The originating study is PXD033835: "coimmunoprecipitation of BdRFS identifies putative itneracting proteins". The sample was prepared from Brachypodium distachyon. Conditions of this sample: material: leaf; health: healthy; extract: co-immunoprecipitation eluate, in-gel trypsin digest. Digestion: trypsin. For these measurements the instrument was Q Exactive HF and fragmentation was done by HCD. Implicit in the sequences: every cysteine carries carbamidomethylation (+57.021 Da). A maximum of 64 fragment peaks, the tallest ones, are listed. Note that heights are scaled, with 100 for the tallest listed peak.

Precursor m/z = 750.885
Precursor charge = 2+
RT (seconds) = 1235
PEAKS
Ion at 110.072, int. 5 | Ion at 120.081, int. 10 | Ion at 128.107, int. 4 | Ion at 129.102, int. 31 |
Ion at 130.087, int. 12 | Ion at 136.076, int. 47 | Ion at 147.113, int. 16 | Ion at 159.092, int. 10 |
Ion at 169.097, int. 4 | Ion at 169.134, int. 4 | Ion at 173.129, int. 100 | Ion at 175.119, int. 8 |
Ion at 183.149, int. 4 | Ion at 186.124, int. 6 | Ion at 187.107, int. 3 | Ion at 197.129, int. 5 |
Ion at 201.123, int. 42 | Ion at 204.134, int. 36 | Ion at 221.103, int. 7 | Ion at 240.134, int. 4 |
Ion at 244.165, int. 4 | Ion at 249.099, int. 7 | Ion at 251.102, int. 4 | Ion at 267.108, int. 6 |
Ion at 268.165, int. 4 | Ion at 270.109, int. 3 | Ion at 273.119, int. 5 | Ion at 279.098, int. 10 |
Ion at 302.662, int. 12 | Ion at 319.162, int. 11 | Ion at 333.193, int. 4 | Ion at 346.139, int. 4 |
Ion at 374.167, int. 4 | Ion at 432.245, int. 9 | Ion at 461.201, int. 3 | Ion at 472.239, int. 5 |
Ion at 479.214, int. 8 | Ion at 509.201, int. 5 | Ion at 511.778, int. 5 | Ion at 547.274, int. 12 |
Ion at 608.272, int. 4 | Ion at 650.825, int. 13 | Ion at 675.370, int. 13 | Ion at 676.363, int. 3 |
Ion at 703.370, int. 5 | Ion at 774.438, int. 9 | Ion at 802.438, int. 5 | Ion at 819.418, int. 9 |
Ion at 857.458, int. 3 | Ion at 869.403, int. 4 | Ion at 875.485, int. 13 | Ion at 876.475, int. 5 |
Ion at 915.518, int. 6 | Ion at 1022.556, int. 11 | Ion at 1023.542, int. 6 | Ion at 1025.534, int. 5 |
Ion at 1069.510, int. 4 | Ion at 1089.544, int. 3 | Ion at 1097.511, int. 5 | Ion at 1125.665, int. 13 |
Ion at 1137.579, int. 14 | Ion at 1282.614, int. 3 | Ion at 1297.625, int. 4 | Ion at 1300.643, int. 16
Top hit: SIYDFTVKDIDGK
Match confidence: high, 99%
Intensity explained: 72%
Cleavages seen: 11 of 12
Protein match: Glutathione peroxidase (LOC100823240, I1H099)
Location: 68-80
Species: Brachypodium distachyon
Fragment ions:
imm(F): 120.08
y1-H2O: 129.10
y1-NH3: 130.09
imm(Y): 136.08
y1: 147.11
a2: 173.13
y2-H2O: 186.12
y2-NH3: 187.11
b2: 201.12
y2: 204.13
int(YD-CO): 251.10
int(YD): 279.10
y3: 319.16
y4: 432.25
b4-H2O: 461.20
int(KDID): 472.24
b4: 479.21
y9^2: 511.78
y5: 547.27
b5-H2O: 608.27
y11^2: 650.83
y6: 675.37
y7: 774.44
y8: 875.49
y9: 1022.56
b9: 1069.51
y10: 1137.58
b11: 1297.63
y11: 1300.64